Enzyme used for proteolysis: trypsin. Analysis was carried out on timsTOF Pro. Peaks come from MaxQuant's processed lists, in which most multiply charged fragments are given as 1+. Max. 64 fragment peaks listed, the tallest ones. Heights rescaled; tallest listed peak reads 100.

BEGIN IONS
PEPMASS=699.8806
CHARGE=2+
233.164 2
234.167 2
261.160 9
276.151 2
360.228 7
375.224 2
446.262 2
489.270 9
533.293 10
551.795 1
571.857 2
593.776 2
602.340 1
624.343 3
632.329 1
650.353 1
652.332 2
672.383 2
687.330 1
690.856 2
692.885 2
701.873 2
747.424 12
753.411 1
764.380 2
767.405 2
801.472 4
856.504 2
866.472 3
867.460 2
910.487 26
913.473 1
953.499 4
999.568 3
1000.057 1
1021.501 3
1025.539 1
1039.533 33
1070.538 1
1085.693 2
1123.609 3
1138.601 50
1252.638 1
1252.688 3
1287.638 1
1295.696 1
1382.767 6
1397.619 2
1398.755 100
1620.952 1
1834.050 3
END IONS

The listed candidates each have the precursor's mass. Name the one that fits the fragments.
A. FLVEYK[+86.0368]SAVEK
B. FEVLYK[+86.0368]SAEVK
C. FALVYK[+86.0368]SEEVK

FLVEYK[+86.0368]SAVEK (A). A count of matched b and y ions gives 16 for A, 10 for B and 2 for C.

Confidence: 90%
Identified fragments: 1398.755 = parent+, 1138.601 = y9+, 1039.533 = y8+, 910.487 = y7+, 747.424 = y6+, 533.293 = y5+, 489.270 = b4+, 261.160 = b2+, 360.228 = b3+, 953.499 = b7+, 866.472 = b6+, 624.343 = a5+, 1123.609 = b9+, 233.164 = a2+, 652.332 = b5+, 446.262 = y4+, 375.224 = y3+, 276.151 = y2+, 1252.638 = b10+